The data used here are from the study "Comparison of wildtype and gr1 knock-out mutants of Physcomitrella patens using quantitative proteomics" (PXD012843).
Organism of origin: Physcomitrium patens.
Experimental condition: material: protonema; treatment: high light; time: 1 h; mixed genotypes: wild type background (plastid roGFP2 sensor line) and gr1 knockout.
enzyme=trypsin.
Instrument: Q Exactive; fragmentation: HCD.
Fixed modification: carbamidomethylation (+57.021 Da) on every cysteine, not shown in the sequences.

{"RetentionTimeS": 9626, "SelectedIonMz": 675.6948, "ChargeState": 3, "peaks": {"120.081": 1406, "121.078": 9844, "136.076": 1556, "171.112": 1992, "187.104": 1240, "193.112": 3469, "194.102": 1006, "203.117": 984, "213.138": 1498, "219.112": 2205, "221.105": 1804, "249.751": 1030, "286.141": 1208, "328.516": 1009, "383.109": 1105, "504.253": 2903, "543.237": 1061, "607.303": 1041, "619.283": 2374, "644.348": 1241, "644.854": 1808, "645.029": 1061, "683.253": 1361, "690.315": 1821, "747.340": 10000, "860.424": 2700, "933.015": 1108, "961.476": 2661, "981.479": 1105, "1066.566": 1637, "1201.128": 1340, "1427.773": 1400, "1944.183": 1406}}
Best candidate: IGTPAVLEVDAVIGADGANSR
Chance of being right: 0.90
Formula: C86H145N25O31 | Protein match: Geranylgeranyl diphosphate reductase, chloroplastic (LOC112295439, A9U1T8) | Residues: 254-274 | Neutral mass: 2024.063 Da | Order taken from the database: I1-G2, T3-A11, G17-R21
Peak annotations:
b2 171.112
int(VDA) 286.141
y5 504.253
y6 619.283
y7 690.315
y8 747.340
y9 860.424
b11 1066.566